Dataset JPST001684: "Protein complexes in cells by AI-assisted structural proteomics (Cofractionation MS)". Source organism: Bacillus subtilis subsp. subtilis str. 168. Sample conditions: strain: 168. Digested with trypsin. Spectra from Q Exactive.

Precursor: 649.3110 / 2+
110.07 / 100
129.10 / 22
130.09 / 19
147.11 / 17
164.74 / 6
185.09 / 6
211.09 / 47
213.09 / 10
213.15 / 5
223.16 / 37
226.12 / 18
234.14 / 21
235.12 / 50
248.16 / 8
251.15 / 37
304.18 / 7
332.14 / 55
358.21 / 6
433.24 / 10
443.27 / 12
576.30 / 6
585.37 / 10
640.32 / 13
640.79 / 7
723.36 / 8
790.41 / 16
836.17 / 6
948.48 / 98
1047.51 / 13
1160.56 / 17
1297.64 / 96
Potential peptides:
  HPDPQFE(me)GQTK [90%]
Molecular formula: C57H84N16O19; Calculated monoisotopic mass: 1296.6099 Da; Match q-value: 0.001
Peak annotations: {"147.11": "y1", "248.16": "y2", "433.24": "y4", "576.30": "y5", "948.48": "y8", "1160.56": "y10", "235.12": "b2", "129.10": "y1-H2O", "130.09": "y1-NH3", "358.21": "y3-H2O", "332.14": "b3-H2O", "640.79": "prec-NH3²⁺", "185.09": "internal PD-CO", "213.09": "internal PD", "226.12": "internal PQ", "110.07": "H immonium"}